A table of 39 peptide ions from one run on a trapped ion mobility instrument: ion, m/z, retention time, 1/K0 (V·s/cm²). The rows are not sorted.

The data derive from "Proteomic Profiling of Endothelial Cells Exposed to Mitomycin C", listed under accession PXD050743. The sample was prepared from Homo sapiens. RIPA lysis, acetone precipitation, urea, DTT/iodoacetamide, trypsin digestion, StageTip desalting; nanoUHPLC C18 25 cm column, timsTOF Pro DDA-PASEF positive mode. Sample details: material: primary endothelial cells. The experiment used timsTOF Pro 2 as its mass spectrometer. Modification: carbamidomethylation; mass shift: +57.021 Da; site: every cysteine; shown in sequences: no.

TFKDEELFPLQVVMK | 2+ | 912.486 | 55.0 min | 1.149
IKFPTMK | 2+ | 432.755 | 21.6 min | 0.779
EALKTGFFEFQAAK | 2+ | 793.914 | 38.7 min | 1.071
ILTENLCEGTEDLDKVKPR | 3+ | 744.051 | 30.6 min | 0.959
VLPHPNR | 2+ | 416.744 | 7.6 min | 0.786
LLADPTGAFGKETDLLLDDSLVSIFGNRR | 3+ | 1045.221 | 62.2 min | 1.258
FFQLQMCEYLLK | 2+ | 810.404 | 57.1 min | 1.103
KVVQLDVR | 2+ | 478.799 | 14.1 min | 0.841
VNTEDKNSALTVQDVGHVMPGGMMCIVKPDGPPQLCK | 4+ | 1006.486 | 47.8 min | 1.199
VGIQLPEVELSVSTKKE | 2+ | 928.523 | 45.6 min | 1.161
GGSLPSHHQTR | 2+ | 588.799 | 5.4 min | 0.896
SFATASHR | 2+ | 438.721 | 6.3 min | 0.804
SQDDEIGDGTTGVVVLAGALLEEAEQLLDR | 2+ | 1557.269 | 64.5 min | 1.494
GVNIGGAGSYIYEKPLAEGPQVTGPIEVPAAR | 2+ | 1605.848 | 49.4 min | 1.453
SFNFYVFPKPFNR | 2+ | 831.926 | 52.0 min | 1.132
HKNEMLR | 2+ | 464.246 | 5.7 min | 0.835
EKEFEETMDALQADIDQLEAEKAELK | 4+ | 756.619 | 58.4 min | 1.006
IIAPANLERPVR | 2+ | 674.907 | 23.5 min | 1.010
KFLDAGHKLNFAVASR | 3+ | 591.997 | 26.3 min | 0.861
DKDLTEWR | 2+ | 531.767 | 15.6 min | 0.873
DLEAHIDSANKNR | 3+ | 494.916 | 10.3 min | 0.807
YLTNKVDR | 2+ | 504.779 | 8.0 min | 0.871
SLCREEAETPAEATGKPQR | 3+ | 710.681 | 9.7 min | 0.973
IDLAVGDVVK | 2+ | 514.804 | 35.5 min | 0.866
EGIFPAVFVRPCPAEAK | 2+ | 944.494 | 47.8 min | 1.199
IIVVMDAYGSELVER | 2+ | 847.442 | 48.0 min | 1.104
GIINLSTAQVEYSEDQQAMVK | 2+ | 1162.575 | 43.7 min | 1.273
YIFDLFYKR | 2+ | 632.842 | 50.4 min | 0.974
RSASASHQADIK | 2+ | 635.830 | 5.4 min | 0.938
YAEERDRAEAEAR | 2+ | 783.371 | 6.4 min | 1.019
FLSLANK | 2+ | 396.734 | 23.0 min | 0.748
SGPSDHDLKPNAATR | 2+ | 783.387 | 7.9 min | 1.030
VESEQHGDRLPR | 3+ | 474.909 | 7.1 min | 0.791
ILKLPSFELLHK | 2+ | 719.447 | 46.3 min | 1.006
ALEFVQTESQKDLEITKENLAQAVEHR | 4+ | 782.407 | 46.0 min | 0.993
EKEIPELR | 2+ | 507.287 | 14.2 min | 0.849
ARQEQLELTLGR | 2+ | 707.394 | 24.3 min | 1.001
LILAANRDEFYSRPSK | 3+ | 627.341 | 23.5 min | 0.900
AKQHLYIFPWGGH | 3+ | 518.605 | 38.9 min | 0.808